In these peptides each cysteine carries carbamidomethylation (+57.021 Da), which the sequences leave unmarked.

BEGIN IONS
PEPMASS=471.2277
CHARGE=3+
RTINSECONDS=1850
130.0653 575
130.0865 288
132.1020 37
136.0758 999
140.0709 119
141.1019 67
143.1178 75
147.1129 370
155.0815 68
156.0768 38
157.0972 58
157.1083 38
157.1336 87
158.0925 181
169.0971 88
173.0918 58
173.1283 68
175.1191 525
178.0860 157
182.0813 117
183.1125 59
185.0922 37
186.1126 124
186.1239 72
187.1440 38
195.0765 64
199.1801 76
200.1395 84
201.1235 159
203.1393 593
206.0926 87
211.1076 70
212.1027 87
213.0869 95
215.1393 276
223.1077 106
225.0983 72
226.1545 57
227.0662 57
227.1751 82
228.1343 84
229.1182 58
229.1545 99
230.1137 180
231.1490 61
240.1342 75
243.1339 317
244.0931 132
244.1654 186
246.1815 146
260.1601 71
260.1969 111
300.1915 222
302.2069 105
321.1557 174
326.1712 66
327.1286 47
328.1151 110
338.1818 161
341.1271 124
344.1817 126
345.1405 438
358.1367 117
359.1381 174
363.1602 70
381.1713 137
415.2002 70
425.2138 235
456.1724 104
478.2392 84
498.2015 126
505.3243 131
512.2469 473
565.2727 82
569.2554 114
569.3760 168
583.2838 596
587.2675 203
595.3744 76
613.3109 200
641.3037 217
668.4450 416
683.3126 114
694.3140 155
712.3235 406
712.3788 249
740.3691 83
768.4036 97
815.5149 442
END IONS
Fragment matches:
175.1191  y1 +R
338.1818  y2 +Y
425.2138  y3 +S
512.2469  y4 +S
583.2838  y5 +A
712.3235  y6 +E
243.1339  b2 +IE
344.1817  b3 +T
587.2675  b5 +QD
157.1083  y1-H2O
158.0925  y1-NH3
321.1557  y2-NH3
565.2727  y5-H2O
694.3140  y6-H2O
326.1712  b3-H2O
569.2554  b5-H2O
215.1393  a2
327.1286  int TQD-H2O
345.1405  int TQD
136.0758  immonium Y
Putative IDs:
* IETQDIEASSYR (prob. 99%)
Chemical formula: C59H94N16O24
Mass error: -1.0 ppm
Backbone bonds with an ion: 9 of 11
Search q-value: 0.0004
Protein: Complement C5 (C5, A0A9L0RMF3)
Protein's organism: Equus caballus

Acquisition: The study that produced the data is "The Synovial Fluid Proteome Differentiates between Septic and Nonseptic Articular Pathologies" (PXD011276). The sample derives from Equus caballus. Sample details: material: synovial fluid; health: osteoarthritis; extract: ProteoMiner low-abundance protein enrichment, on-bead tryptic digest. Digestion enzyme: trypsin. What were the spectra measured on? Q Exactive.